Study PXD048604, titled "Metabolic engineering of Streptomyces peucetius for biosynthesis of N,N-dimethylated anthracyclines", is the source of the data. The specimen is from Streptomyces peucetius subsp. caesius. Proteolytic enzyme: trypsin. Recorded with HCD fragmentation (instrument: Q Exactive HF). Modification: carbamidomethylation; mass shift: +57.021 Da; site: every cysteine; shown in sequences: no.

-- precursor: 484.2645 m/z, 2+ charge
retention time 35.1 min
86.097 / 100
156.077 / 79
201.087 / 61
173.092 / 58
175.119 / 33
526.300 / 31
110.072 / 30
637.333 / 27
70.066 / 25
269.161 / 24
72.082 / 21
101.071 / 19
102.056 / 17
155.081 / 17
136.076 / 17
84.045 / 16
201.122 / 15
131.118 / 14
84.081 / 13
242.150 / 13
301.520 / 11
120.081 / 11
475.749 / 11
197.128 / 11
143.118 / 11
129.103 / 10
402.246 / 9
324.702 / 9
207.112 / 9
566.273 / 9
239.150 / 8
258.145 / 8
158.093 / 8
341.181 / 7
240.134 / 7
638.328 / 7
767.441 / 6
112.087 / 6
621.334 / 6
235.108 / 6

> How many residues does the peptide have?
Residues: 9.

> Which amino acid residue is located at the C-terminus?
H = histidine.

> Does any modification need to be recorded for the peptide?
Modifications to report: none.

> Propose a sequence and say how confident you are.
AELQGSLLH
Reliability: 99%

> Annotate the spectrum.
86.097	Imm-L/I
156.077	y1
201.087	b2
173.092	a2
526.300	y5
110.072	Imm-H
637.333	y6-NH3
269.161	y2
101.071	Imm-Q
102.056	Imm-E
84.045	Imm-E-H2O
201.122	internal-SL
242.150	internal-LQ
475.749	prec-NH3++
258.145	internal-GSL
240.134	internal-GSL-H2O
767.441	y7

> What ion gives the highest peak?
At m/z 86.097: Imm-L/I, corresponding to the immonium ion of leucine or isoleucine.

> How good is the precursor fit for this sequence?
Since the calculated m/z is 484.2640, the error works out to +1.0 ppm.

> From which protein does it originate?
Roadblock/LC7 domain-containing protein (OGH68_26240, A0ABY6IL98), residues 129 to 137.

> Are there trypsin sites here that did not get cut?
None were missed.